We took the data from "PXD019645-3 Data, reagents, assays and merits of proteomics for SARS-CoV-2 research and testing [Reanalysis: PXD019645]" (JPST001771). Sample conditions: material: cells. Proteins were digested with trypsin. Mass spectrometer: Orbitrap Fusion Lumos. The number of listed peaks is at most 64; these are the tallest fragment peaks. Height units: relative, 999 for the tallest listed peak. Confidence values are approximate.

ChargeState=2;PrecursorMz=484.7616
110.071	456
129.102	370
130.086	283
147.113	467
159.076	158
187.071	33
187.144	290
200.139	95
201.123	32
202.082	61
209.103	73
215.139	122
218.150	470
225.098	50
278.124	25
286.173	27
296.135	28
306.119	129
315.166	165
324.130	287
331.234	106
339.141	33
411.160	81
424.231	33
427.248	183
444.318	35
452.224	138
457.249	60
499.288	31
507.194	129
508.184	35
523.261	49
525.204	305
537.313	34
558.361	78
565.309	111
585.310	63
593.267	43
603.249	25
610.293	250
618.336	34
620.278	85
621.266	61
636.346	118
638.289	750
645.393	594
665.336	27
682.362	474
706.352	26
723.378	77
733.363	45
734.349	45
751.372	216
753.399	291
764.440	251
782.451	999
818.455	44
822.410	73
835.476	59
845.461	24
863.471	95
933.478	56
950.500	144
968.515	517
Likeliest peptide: DAHSNLLAK
Reliability: 99%
Error: -0.0 ppm
Cleavages seen: 8 of 8
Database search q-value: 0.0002
Observed mass: 967.509 Da
Order not fixed by the main ion series: none
Fragment assignments:
H immonium	110.071
y1-H2O	129.102
y1-NH3	130.086
y1	147.113
a2	159.076
b2	187.071
y2-H2O	200.139
y2-NH3	201.123
int. SN	202.082
int. AH	209.103
y2	218.150
int. HS	225.098
a3	296.135
b3-H2O	306.119
int. SNL	315.166
b3	324.130
y3	331.234
int. HSN	339.141
b4	411.160
y8++	427.248
y4	444.318
int. HSNL	452.224
b5-H2O	507.194
b5	525.204
y5	558.361
a6	610.293
b6-H2O	620.278
b6-NH3	621.266
b6	638.289
y6	645.393
a7	723.378
b7-H2O	733.363
b7-NH3	734.349
b7	751.372
y7-H2O	764.440
y7	782.451
b8	822.410
y8-H2O	835.476
prec	968.515